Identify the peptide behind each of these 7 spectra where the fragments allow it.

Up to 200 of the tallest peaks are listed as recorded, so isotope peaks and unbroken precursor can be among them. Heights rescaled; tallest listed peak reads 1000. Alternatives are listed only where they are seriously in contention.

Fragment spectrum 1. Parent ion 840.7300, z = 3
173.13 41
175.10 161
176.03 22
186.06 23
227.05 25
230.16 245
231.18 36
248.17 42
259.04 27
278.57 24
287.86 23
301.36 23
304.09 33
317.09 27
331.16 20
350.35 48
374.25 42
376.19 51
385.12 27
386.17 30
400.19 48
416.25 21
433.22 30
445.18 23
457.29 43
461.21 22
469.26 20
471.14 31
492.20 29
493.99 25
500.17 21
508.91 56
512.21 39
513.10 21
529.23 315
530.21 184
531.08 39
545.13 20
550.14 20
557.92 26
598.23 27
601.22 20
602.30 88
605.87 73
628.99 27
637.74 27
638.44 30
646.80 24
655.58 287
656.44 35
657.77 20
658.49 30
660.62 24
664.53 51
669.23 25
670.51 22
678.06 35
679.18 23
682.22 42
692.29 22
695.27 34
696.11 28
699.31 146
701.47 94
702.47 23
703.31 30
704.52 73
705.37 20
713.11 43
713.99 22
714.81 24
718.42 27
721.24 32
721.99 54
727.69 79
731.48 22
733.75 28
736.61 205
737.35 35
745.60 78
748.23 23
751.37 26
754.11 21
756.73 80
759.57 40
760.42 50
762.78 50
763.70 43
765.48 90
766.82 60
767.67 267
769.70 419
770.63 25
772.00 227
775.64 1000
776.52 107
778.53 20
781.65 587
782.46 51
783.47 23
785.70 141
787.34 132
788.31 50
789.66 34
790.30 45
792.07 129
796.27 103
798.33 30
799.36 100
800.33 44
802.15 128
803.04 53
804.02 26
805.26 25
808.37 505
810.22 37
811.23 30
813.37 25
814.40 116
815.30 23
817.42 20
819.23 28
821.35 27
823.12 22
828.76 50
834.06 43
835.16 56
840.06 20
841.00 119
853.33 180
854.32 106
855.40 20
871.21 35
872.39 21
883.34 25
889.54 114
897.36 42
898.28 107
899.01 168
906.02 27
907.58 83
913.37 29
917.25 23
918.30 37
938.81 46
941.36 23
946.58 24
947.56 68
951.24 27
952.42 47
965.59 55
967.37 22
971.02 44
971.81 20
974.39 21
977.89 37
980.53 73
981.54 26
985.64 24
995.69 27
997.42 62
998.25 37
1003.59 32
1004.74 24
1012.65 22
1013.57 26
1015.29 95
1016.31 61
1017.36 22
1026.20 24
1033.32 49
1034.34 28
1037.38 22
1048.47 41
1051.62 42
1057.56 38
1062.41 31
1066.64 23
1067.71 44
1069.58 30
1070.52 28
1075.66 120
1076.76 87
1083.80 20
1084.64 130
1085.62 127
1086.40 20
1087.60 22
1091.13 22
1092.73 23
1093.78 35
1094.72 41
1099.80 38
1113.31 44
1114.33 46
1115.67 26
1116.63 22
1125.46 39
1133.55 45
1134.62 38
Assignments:
175.10 y1
374.25 b2
461.21 b3
529.23 y4
736.61 b10-H3PO4++
769.70 y12-H3PO4++
785.70 b10++
787.34 b6-H3PO4
788.31 b6-H3PO4 13C
808.37 parent-H3PO4+++
853.33 y8-H3PO4
898.28 y14-H3PO4++
Interpretation: (+229.16)-SGSS(+79.97)QELDVK(+229.16)PSAS(+79.97)PQER
Posterior probability: 0.70
Could also be: (+229.16)-SGS(+79.97)SQELDVK(+229.16)PSAS(+79.97)PQER - 0.15; (+229.16)-S(+79.97)GSSQELDVK(+229.16)PSAS(+79.97)PQER - 0.05

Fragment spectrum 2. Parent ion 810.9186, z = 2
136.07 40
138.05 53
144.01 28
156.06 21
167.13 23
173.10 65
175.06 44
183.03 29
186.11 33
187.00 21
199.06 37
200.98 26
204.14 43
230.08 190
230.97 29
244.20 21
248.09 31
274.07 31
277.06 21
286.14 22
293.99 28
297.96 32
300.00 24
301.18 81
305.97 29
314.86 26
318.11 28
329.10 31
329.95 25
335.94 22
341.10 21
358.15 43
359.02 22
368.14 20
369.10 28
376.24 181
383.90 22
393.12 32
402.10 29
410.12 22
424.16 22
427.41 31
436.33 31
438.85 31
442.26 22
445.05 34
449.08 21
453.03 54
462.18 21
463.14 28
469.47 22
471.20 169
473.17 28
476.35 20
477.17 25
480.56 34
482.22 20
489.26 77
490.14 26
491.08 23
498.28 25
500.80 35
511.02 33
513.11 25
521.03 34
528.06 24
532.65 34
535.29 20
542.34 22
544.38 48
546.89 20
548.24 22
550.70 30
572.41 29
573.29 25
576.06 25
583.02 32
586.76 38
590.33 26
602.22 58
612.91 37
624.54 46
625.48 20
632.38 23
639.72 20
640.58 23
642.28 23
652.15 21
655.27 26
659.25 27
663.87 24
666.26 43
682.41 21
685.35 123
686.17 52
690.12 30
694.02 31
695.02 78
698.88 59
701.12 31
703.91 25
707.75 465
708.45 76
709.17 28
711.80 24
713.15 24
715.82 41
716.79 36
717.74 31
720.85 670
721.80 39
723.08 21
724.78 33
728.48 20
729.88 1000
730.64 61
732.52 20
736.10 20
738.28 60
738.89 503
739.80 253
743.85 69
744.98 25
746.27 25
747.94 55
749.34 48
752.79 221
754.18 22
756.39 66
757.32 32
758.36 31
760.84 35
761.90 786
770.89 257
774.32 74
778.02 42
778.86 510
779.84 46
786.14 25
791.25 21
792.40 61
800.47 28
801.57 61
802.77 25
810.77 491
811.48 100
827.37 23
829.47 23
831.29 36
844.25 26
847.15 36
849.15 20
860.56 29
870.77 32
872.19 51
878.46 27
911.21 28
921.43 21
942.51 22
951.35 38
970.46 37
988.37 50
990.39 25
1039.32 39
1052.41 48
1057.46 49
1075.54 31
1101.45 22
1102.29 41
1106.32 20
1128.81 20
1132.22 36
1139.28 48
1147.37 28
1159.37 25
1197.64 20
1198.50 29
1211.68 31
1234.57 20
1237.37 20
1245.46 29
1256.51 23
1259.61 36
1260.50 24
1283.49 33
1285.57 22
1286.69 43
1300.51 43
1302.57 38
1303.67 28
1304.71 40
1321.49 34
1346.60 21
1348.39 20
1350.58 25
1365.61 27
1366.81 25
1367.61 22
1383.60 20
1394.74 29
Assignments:
301.18 b1
376.24 y1
471.20 b3-H3PO4
489.26 y2
490.14 y2 13C
572.41 b4-H3PO4
659.25 b5-H3PO4
761.90 parent-H3PO4++
774.32 b6-H3PO4
921.43 b7-H3PO4
1245.46 b9
Interpretation: (+229.16)-ATS(+79.97)TSDM(+15.99)LLK(+229.16)
Posterior probability: 0.95
Could also be: none found
Mods: a TMT 6/10/11-plex tag on the N-terminus, phosphorylation on S3, oxidation on M7 and a TMT 6/10/11-plex tag on K10

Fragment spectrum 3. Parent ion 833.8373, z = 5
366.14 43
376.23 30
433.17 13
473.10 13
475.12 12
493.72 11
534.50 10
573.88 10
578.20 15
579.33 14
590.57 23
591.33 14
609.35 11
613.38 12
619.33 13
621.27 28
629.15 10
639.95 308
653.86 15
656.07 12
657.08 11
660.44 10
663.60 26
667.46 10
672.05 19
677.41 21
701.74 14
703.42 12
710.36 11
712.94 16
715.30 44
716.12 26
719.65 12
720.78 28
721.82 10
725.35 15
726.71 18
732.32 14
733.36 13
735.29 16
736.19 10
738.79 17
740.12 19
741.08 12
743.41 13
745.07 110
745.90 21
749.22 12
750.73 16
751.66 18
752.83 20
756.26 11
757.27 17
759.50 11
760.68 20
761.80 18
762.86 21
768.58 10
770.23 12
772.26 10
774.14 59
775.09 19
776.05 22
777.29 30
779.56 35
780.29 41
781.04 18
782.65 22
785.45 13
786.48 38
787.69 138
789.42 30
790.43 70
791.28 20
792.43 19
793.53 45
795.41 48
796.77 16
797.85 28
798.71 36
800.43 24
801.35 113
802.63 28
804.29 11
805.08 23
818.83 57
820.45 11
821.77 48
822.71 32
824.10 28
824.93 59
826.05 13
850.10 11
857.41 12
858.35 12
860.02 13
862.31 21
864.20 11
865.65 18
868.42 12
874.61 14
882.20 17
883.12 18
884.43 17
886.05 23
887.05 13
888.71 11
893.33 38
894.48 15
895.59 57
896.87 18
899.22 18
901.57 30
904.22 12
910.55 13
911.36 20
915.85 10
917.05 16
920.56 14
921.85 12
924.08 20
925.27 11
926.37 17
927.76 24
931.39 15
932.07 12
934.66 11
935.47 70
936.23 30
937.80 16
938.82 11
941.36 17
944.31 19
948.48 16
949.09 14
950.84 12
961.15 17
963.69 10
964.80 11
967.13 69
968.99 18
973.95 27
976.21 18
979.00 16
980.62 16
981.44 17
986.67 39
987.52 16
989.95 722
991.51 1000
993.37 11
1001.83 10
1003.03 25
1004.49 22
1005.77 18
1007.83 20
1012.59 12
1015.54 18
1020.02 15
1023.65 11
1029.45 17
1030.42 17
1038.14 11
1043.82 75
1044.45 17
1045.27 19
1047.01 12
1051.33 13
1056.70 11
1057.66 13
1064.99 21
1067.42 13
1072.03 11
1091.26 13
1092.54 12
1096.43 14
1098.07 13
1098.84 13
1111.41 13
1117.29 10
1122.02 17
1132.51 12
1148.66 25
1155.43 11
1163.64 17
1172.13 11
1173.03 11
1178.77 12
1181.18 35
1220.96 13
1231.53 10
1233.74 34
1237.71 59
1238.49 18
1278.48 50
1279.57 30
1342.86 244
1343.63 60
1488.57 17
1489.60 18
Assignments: no assignments
Interpretation: no confident match

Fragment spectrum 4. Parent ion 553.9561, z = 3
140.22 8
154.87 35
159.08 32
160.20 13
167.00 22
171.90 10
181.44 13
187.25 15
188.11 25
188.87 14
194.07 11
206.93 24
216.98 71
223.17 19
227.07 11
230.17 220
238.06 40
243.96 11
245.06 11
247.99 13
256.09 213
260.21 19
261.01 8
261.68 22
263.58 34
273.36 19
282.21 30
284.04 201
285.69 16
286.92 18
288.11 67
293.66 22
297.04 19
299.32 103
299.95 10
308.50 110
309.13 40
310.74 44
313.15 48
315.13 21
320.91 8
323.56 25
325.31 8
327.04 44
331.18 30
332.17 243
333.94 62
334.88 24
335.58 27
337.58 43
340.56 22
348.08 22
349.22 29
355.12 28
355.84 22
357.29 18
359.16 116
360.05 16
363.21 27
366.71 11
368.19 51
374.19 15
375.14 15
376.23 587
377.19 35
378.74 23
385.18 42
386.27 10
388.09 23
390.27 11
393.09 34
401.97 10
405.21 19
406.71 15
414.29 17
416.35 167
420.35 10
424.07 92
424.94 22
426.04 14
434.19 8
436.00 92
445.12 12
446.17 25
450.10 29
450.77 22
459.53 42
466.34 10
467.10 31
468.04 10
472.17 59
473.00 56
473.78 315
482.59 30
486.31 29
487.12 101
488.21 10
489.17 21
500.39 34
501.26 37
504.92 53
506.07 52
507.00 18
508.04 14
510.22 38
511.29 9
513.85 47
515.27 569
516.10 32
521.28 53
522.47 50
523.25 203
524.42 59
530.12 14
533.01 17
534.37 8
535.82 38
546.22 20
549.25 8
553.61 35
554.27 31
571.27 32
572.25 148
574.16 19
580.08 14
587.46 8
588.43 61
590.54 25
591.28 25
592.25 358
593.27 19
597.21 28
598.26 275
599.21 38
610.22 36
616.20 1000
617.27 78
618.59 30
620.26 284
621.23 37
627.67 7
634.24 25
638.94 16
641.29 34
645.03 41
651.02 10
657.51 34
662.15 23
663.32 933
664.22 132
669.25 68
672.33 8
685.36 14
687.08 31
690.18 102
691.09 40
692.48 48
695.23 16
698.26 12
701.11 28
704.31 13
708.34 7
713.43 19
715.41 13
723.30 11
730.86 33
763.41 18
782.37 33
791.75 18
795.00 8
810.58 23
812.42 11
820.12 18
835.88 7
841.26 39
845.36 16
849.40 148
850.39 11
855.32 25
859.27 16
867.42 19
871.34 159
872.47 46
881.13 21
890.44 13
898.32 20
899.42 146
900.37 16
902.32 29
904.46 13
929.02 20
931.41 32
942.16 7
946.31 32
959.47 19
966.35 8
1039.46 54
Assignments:
159.08 imm W
331.18 a1
332.17 y4-H3PO4++
359.16 b1
360.05 b1 13C
376.23 y1
377.19 y1 13C
473.78 y6-H3PO4++
515.27 b3
516.10 b3 13C
523.25 y2
592.25 y3-H3PO4
593.27 y3-H3PO4 13C
598.26 b4-H2O
599.21 b4-H2O 13C
616.20 b4
617.27 b4 13C
663.32 y4-H3PO4
664.22 y4-H3PO4 13C
690.18 y3
691.09 y3 13C
849.40 y5-H3PO4
850.39 y5-H3PO4 13C
899.42 b6
900.37 b6 13C
1039.46 b8-H3PO4
Interpretation: (+229.16)-EGVTPWAS(+79.97)FK(+229.16)
Posterior probability: 0.99
Could also be: none found
Mods: a TMT 6/10/11-plex tag on the N-terminus, phosphorylation on S8 and a TMT 6/10/11-plex tag on K10

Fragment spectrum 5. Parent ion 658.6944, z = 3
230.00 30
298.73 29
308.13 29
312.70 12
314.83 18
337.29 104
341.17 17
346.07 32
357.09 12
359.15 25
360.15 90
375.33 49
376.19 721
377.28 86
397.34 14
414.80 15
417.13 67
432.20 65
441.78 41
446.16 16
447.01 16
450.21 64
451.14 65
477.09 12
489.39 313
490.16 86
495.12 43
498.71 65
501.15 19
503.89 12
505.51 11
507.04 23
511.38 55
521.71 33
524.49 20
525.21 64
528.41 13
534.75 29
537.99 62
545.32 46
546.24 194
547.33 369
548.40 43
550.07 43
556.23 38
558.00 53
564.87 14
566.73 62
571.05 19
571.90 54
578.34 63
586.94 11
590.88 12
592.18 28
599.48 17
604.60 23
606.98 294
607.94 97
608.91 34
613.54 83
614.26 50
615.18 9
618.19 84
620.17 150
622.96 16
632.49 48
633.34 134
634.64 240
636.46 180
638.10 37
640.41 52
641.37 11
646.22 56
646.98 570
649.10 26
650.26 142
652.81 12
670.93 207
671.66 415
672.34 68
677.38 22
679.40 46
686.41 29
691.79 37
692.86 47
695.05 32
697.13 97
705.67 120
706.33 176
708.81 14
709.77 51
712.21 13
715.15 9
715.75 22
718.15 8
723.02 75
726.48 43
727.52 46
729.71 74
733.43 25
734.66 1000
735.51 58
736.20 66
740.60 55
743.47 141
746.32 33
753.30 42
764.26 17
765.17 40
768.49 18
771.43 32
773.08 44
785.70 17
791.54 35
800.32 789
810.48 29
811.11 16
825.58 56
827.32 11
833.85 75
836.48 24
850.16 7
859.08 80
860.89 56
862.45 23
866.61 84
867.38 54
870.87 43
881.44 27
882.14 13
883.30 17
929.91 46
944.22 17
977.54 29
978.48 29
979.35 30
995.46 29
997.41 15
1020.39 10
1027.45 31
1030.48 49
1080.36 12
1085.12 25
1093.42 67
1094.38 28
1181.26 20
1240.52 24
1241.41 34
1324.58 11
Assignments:
376.19 y1
377.28 y1 13C
489.39 y2
525.21 b3-H3PO4
546.24 y3
547.33 b7++
618.19 y9-H2O++ or y9-NH3++
633.34 y4
671.66 b9++
705.67 b10-H2O++
734.66 y5 or b11-H2O++
743.47 b11++
800.32 b12++
881.44 y6
995.46 b7-H3PO4
1093.42 b7
1094.38 b7 13C
1240.52 b8
Interpretation: (+229.16)-LLS(+79.97)VQQDFTSGLK(+229.16)
Posterior probability: 0.99
Could also be: none found
Mods: a TMT 6/10/11-plex tag on the N-terminus, phosphorylation on S3 and a TMT 6/10/11-plex tag on K13

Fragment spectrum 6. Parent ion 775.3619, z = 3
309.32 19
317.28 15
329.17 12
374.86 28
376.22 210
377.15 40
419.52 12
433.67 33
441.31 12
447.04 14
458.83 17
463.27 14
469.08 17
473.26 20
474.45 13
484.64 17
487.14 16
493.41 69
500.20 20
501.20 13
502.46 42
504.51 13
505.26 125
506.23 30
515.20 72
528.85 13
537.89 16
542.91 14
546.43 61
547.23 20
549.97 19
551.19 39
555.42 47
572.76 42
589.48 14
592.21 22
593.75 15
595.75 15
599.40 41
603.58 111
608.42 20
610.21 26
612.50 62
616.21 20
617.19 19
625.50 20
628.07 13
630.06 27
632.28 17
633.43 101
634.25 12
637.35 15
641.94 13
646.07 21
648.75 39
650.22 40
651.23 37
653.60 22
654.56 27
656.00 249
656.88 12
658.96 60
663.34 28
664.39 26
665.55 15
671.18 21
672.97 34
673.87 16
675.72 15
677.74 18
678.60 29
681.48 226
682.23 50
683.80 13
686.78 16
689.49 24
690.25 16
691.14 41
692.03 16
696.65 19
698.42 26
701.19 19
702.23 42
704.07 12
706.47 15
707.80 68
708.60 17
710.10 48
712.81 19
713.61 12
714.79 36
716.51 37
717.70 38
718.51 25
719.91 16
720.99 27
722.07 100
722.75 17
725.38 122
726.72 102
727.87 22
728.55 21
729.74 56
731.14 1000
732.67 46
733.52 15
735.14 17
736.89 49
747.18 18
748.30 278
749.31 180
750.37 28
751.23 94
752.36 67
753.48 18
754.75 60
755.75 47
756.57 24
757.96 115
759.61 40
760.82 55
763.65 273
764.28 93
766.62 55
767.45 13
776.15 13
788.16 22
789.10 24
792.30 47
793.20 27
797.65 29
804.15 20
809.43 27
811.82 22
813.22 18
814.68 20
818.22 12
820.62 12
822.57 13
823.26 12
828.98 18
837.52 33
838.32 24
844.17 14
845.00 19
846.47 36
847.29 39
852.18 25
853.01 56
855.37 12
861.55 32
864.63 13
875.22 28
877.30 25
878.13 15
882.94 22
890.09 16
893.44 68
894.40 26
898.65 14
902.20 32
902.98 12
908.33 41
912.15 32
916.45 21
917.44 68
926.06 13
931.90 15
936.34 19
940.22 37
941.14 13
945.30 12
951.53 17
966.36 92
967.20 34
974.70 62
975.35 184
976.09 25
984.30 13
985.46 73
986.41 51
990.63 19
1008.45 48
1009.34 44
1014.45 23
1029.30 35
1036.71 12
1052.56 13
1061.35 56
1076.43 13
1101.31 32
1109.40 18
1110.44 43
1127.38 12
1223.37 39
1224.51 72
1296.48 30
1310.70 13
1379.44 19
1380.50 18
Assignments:
376.22 y1
377.15 y1 13C
500.20 b3
505.26 y2
506.23 y2 13C
633.43 y3
634.25 y3 13C
656.00 b10++
663.34 b4
748.30 y4
757.96 y11-H2O++
764.28 a5
792.30 b5
793.20 b5 13C
893.44 b6
894.40 b6 13C
916.45 y6-H3PO4
966.36 b15-H2O++ or b15-NH3++
975.35 b15++
1008.45 b7
1014.45 y6
Interpretation: (+229.16)-VGNYETDTNSS(+79.97)VDQEK(+229.16)
Posterior probability: 0.75
Could also be: (+229.16)-VGNYETDTNS(+79.97)SVDQEK(+229.16) - 0.20

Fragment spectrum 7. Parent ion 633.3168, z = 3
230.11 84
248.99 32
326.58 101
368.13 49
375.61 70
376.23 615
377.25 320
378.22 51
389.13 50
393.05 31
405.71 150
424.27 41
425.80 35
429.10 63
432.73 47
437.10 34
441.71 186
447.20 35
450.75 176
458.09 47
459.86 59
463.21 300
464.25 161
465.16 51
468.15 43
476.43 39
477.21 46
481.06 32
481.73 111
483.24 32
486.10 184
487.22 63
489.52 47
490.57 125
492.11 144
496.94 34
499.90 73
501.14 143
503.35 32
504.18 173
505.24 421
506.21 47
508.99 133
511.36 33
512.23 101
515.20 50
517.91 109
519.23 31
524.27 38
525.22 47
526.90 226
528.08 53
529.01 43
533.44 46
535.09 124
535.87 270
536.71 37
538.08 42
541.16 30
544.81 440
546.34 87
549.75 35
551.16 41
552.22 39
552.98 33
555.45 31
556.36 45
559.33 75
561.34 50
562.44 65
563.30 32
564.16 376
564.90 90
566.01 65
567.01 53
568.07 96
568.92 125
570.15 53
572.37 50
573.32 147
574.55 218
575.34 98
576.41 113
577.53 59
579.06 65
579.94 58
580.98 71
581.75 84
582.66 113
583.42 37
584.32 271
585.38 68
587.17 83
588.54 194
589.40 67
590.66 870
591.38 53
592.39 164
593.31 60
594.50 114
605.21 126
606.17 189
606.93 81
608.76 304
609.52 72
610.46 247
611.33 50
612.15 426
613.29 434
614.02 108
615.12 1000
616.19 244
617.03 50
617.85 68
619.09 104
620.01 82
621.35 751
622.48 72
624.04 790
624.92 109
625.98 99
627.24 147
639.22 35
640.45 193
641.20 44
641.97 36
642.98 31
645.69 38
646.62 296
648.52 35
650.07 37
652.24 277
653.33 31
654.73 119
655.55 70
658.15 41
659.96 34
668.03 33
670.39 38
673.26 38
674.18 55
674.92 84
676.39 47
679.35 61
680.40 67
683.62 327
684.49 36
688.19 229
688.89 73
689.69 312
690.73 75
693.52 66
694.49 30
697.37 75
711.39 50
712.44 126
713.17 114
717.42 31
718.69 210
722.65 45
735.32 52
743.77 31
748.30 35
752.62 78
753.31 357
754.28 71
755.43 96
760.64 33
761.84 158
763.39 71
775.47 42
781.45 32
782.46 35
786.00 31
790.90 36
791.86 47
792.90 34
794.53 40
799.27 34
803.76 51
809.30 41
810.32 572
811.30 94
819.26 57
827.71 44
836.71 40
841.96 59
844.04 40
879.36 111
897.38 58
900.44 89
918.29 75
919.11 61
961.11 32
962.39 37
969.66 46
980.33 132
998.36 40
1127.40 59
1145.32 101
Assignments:
326.58 y3++
376.23 y1
450.75 b7-H3PO4++ or y5++
501.14 y6++
505.24 y2
506.21 y2 13C
544.81 y7++
564.16 b8-H2O++
573.32 b8++
594.50 y8++
613.29 b4-H3PO4
624.04 b9++
652.24 y3
653.33 y3 13C
753.31 y4
754.28 y4 13C
761.84 b11++
810.32 b5
811.30 b5 13C
879.36 b6-H2O
897.38 b6
900.44 y5
998.36 b7
Interpretation: (+229.16)-SNS(+79.97)LVSTFTM(+15.99)EK(+229.16)
Posterior probability: 0.60
Could also be: (+229.16)-S(+79.97)NSLVSTFTM(+15.99)EK(+229.16) - 0.40

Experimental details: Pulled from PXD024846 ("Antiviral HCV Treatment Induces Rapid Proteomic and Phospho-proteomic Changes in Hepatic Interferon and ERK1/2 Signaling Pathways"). Sample: Homo sapiens. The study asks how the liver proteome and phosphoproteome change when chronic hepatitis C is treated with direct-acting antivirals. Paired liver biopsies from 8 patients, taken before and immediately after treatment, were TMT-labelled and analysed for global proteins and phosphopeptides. Lysates reduced, alkylated, methanol/chloroform precipitated, LysC/trypsin digested, TMT10plex labelled, pooled; Fe-NTA phosphopeptide enrichment; nanoLC C18 Orbitrap, SPS-MS3 (HCD) and a second HCD-MS2 ion-trap analysis. Instrument: Orbitrap Fusion. Fragment tolerance: 0.5 m/z.